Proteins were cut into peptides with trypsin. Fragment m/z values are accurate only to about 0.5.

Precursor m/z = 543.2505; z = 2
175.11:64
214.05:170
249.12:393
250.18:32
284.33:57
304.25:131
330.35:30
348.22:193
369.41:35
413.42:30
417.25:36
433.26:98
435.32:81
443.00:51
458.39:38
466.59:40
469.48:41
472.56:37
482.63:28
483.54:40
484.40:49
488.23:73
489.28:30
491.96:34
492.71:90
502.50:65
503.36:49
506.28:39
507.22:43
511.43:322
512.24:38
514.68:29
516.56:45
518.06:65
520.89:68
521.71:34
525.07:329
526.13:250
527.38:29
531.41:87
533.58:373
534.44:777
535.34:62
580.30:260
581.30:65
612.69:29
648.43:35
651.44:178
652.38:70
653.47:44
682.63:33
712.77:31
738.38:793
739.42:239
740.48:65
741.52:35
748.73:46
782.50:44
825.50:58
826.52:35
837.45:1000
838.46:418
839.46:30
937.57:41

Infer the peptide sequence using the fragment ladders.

The precursor at m/z 543.2505 with charge 2+ has a neutral mass of 1084.486 Da.

Take water plus a proton (19.018) as the start and read the y series from the C-terminus:
y1 175.11: +156.09 = R
y2 304.25: +129.14 = E
y3 433.26: +129.01 = E
y4 580.30: +147.04 = F
y5 651.44: +71.14 = A
y6 738.38: +86.94 = S
y7 837.45: +99.07 = V
Whole peptide (MH+) minus the last y ion: 248.04 = maybe F + T, or M(+15.99) + T; order not shown

Series: b; read from: N-terminus; start: a proton (1.007):
b2 249.12: +248.11 = maybe F + T, or M(+15.99) + T; order not shown
b3 348.22: +99.10 = V
b4 435.32: +87.10 = S
b5 506.28: +70.96 = A
b7 782.50: +276.22 = maybe E + F, or E + M(+15.99), or L/I + Y; order not shown
Difference between MH+ less water and the last b ion: 284.98 = maybe E + R, or V + W; order not shown

Together the steps give <248.11>VSAFEER, with each open stretch written as its mass.

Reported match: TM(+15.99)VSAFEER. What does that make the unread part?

TM(+15.99) accounts for the 248.11 gap (calc. 248.083).
The whole peptide comes to 1084.486 Da, against 1084.486 measured.

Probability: 0.99
Ions assigned: 175.11 = y1 +R, 304.25 = y2 +E, 433.26 = y3 +E, 580.30 = y4 +F, 651.44 = y5 +A, 738.38 = y6 +S, 837.45 = y7 +V, 492.71 = y8++ +M(+15.99), 249.12 = b2 +TM(+15.99), 348.22 = b3 +V, 435.32 = b4 +S, 506.28 = b5 +A, 782.50 = b7 +FE, 417.25 = b4-H2O, 488.23 = b5-H2O, 534.44 = parent-H2O++, 489.28 = b5-H2O 13C, 581.30 = y4 13C, 652.38 = y5 13C, 739.42 = y6 13C, 838.46 = y7 13C